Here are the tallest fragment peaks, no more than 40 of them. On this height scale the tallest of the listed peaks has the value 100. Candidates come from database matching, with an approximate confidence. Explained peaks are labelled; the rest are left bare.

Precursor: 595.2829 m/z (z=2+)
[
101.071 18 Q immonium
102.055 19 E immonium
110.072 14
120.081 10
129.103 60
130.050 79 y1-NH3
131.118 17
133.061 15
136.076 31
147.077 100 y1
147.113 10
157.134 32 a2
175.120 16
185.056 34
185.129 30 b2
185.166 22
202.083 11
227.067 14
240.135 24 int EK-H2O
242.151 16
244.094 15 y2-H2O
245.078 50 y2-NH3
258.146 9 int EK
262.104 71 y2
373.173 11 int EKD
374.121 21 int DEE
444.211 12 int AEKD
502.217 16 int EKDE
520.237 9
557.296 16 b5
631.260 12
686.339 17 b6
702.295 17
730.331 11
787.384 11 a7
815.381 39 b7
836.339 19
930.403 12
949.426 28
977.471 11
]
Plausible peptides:
1. IAEKDEEIDQ | 50%
2. IAEKDEELDQ | 50%
Observed mass: 1188.551 Da

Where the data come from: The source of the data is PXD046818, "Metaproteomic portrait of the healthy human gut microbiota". Sample conditions: organism: human gut metagenome; material: feces; clinical group: healthy. The proteins had been digested by trypsin. Mass spectrometer orbitrap, fragmentation HCD.